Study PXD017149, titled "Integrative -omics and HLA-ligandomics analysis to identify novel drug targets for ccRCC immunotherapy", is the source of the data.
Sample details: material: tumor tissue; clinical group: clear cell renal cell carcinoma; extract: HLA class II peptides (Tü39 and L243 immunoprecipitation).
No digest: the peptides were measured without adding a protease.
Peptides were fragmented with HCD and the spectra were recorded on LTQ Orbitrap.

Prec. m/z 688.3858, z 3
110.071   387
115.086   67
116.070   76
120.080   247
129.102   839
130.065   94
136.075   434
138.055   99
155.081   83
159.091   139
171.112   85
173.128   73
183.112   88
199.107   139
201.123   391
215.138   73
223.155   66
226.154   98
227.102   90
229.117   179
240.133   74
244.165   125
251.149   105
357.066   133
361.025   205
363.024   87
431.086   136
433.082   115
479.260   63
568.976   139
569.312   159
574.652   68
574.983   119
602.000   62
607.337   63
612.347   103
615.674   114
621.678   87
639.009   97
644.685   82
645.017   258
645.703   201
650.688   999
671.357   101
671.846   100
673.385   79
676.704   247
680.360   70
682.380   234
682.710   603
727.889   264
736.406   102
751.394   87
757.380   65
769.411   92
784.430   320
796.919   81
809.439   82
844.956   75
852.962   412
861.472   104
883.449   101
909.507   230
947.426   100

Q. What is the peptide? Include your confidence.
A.
#1 EVLHLLRYRNWHARSL 99%

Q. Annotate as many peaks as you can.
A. y6 at 769.411 | y7 at 883.449 | y11^2 at 736.406 | y13^2 at 861.472 | y13^3 at 574.652 | y14^3 at 612.347 | b2 at 229.117 | b4 at 479.260 | b4^2 at 240.133 | b12^2 at 809.439 | b13^2 at 844.956 | y6-H2O at 751.394 | y11-NH3^2 at 727.889 | y12-NH3^2 at 784.430 | y13-NH3^2 at 852.962 | y14-NH3^2 at 909.507 | a2 at 201.123 | parent-H2O^3 at 682.380 | parent-NH3^3 at 682.710 | internal-LH-CO at 223.155 | internal-LH at 251.149 | imm(H) at 110.071 | imm(Y) at 136.075 | imm(W) at 159.091 | y13^3 iso1 at 574.983